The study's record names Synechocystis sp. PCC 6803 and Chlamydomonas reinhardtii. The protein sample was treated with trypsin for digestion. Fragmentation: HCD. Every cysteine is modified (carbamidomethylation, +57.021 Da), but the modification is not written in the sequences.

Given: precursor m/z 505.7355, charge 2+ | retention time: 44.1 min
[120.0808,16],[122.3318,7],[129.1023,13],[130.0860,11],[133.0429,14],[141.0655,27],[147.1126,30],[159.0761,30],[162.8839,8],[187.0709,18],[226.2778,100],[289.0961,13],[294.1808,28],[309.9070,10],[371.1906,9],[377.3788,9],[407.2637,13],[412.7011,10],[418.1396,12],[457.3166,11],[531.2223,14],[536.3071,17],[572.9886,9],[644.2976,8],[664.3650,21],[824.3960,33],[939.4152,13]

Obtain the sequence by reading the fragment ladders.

The neutral mass is 1009.456 Da for the 2+ precursor at m/z 505.7355.

Take water plus a proton (19.018) as the start and read the y series from the C-terminus:
y1 147.1126: +128.0948 = K
y2 294.1808: +147.0682 = F
y3 407.2637: +113.0829 = L/I
y4 536.3071: +129.0434 = E
y5 664.3650: +128.0579 = Q
y6 824.3960: +160.0310 = C(+57.02)
y7 939.4152: +115.0192 = D
End of the y ladder to MH+: 71.05 = A

This spectrum was matched to ADCQEIFK, which has a computed mass of 1009.454 Da. Telling L from I takes more than these masses.

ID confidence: 0.99
Peak annotations: [(120.0808, "imm. F"), (129.1023, "y1-H2O"), (130.0860, "y1-NH3"), (133.0429, "imm. C(cam)"), (147.1126, "y1"), (159.0761, "a2"), (187.0709, "b2"), (289.0961, "CQ internal"), (294.1808, "y2"), (371.1906, "QEI internal"), (407.2637, "y3"), (412.7011, "y6++"), (418.1396, "CQE internal"), (531.2223, "CQEI internal"), (536.3071, "y4"), (664.3650, "y5"), (824.3960, "y6"), (939.4152, "y7")]